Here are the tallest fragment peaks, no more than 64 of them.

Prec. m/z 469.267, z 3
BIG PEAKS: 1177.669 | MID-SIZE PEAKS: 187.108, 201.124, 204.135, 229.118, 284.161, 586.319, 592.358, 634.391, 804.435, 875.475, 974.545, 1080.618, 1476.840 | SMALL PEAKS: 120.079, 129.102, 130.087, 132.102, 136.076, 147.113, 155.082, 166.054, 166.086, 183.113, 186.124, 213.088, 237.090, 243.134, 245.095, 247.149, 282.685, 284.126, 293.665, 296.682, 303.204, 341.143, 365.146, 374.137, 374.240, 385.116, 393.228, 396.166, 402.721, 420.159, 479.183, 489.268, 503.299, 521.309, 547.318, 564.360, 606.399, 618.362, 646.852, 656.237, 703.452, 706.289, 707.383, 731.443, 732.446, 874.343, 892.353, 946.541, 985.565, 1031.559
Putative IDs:
#1 IDPPRAAVPDAVGK 99%
Theoretical neutral mass: 1404.7725 Da
Explained intensity: 51%
Observed mass: 1404.779 Da
Labelled peaks: y1 = 147.113 | y2 = 204.135 | y3 = 303.204 | y4 = 374.240 | y5 = 489.268 | y6 = 586.319 | y6(2+) = 293.665 | y11 = 1080.618 | y12 = 1177.669 | y12(3+) = 393.228 | y13(2+) = 646.852 | b2 = 229.118 | y1-H2O = 129.102 | y1-NH3 = 130.087 | y2-H2O = 186.124 | y2-NH3 = 187.108 | a2 = 201.124 | internal-DP = 213.088 | internal-PDA = 284.126 | internal-PPRAAV = 592.358

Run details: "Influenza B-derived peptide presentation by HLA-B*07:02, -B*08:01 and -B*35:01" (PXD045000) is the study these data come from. The sample was prepared from Homo sapiens. Sample conditions: strain: C1R.B*35:01; material: B-lymphoblastoid cells; genotype: transfected with HLA-B*35:01; treatment: uninfected; extract: HLA class I peptides immunopurified with W6/32 antibody; fraction: pool 2. The spectra come from peptides that were not subjected to protease digestion. Instrument = Q Exactive.